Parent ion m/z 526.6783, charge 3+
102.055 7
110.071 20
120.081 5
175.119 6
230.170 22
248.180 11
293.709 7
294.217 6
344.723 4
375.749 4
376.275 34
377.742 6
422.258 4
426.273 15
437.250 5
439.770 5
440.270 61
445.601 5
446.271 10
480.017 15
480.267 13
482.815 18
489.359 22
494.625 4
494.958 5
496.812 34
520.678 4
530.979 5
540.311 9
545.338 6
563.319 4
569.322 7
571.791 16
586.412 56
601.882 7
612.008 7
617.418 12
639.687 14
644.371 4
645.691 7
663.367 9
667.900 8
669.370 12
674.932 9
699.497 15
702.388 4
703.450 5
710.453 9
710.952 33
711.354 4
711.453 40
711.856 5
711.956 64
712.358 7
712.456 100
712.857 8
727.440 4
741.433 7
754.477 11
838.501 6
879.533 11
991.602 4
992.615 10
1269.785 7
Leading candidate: [+229.1629]-K[+229.1629]YELPIK[+229.1629]
Confidence: near certain
Competing matches: -
PTMs: a TMT 6/10/11-plex tag on the N-terminus, a TMT 6/10/11-plex tag on K1 and a TMT 6/10/11-plex tag on K7
Formula: C67[13C]12H131N12[15N]3O17
Calculated mass: 1577.0161 Da
Error: -1.9 ppm
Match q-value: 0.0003
Interpreted peaks: 102.055 = E immonium, 230.170 = whole tag, 293.709 = y3++, 294.217 = b1++, 375.749 = b2++, 376.275 = y1+, 440.270 = b3++, 489.359 = y2+, 496.812 = b4++, 520.678 = precursor-H2O+++, 545.338 = b5++, 586.412 = y3+, 601.882 = b6++, 699.497 = y4+, 879.533 = b3+, 991.602 = y6+, 992.615 = b4+

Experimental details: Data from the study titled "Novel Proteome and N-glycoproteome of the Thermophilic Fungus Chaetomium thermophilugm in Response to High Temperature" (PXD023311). In terms of species, the sample is from Thermochaetoides thermophila. Experimental condition: strain: CGMCC 3.17990; material: mycelium; medium: CCM medium; time: 3 days growth; temperature: 30, 50 and 55 °C mixed in one TMT set; fraction: 18. Proteolysis was carried out with trypsin. The instrument was Q Exactive Plus, and the fragmentation method was HCD.